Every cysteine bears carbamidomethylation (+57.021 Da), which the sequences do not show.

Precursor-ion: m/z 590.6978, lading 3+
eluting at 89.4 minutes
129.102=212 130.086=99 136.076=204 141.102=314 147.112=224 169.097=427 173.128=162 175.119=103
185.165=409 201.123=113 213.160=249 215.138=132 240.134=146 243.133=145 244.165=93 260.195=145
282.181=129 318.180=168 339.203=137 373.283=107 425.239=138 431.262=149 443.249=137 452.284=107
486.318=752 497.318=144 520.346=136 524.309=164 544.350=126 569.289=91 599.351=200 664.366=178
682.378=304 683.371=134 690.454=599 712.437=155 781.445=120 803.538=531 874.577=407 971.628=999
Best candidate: VLETVGTVPALGLFLLK, 0.99
Formula: C85H144N18O22 | Calculated mass: 1769.0703 Da | Error: +0.7 ppm | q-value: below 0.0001 | Observed mass: 1769.072 Da
Explained peaks: 147.11 (y1), 260.20 (y2), 373.28 (y3), 520.35 (y4), 690.45 (y6), 803.54 (y7), 874.58 (y8), 971.63 (y9), 486.32 (y9++), 213.16 (b2), 443.25 (b4), 129.10 (y1-H2O), 130.09 (y1-NH3), 425.24 (b4-H2O), 524.31 (b5-H2O), 682.38 (b7-H2O), 781.45 (b8-H2O), 185.17 (a2), 141.10 (internal PA-CO), 169.10 (internal PA), 173.13 (internal TV-CO), 201.12 (internal TV), 215.14 (internal LE-CO), 243.13 (internal LE), 282.18 (internal PAL), 318.18 (internal GLF), 339.20 (internal PALG), 431.26 (internal LGLF), 452.28 (internal PALGL), 599.35 (internal PALGLF)

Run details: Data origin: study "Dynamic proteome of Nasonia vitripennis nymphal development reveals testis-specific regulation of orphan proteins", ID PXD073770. Sample origin: Nasonia vitripennis. Proteins were subjected to digestion with trypsin. Run on Q Exactive HF.